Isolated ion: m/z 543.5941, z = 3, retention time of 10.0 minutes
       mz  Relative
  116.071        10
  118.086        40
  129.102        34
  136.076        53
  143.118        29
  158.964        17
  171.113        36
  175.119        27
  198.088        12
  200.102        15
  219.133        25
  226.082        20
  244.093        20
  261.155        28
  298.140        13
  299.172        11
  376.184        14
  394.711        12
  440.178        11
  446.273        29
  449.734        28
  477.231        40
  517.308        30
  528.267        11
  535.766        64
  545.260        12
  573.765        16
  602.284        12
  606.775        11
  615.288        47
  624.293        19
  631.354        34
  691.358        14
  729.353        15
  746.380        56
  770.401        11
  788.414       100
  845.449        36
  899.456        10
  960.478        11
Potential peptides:
* KTHIQDNHDGTYTV (90%)
PTMs: none
Elemental formula: C69H105N21O25
Error: +0.9 ppm
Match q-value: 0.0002
Organism: Homo sapiens
Neutral mass: 1627.760 Da
Specificity: one end was not made by the enzyme
Order not fixed by the main ion series: K1-D9
Annotated peaks: {"immonium Y": 136.076, "b11-H2O++": 615.288, "y1": 118.086, "y2": 219.133, "b11++": 624.293, "b10++": 573.765, "b9++": 545.260}

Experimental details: Species of origin: Homo sapiens. Sample conditions: material: cerebral thrombus; clinical group: acute ischemic stroke with large vessel occlusion; treatment: mechanical thrombectomy; extract: gel portion 130-40 kDa, in-gel tryptic digest. Digestion: trypsin. The spectra come from Q Exactive, and fragmentation was by HCD.